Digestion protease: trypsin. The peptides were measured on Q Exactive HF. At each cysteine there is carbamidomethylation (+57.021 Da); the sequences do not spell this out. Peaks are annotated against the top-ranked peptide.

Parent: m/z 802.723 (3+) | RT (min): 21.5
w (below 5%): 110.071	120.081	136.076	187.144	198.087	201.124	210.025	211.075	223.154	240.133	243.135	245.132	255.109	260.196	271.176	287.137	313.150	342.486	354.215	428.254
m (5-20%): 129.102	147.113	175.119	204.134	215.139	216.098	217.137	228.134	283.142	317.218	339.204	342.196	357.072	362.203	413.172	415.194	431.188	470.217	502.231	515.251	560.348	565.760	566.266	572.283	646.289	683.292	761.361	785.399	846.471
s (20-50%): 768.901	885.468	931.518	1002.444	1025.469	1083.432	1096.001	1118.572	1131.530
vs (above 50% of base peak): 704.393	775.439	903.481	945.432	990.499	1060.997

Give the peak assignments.
  147.113 y1 +K
  204.134 y2 +G
  317.218 y3 +L
  560.348 y6 +GSV
  704.393 y8 +GS
  775.439 y9 +A
  846.471 y10 +A
  903.481 y11 +G
  1118.572 y14 +GAS
  245.132 b2 +MI
  431.188 b4 +GE
  646.289 b6 +SQ
  945.432 b9 +EAV
  1002.444 b10 +G
  129.102 y1-H2O
  885.468 y11-H2O
  217.137 a2
  198.087 internal SQ-H2O
  216.098 internal SQ
  228.134 internal AVG
  287.137 internal AGAS

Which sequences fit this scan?
MIGESQEAVGAGASGASGAAGSGSVLGK
Conf.: 0.99

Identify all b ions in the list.
b2, b4, b6, b9 and b10.

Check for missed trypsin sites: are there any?
None present.

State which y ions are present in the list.
y1, y2, y3, y6, y8, y9, y10, y11 and y14.